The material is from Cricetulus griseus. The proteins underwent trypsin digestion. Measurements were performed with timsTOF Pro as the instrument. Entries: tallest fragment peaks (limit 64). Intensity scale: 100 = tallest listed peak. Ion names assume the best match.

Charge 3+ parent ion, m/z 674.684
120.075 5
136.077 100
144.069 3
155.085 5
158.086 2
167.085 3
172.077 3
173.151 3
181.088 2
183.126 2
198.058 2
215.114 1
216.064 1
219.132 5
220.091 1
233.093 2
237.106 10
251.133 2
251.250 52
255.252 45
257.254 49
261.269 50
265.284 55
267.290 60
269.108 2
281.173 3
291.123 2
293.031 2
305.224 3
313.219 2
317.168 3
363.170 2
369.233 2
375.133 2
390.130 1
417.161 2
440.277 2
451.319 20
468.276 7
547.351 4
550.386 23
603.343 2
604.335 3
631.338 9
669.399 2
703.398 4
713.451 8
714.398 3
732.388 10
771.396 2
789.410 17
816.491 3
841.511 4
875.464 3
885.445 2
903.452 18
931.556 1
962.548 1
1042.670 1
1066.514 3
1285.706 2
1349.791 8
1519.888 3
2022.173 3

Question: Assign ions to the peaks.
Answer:
136.077	immonium Y
550.386	y2
451.319	y1
903.452	b5
789.410	b4
732.388	b3
631.338	b2
713.451	y3
468.276	b1
841.511	y4
1066.514	b6
603.343	a2
885.445	b5-18
771.396	b4-18

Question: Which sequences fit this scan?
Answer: [TMTpro]-YYTGNYDQYVK[TMTpro] (confidence 99%)

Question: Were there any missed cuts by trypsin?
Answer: No, none.

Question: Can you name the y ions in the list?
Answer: y1, y2, y3 and y4.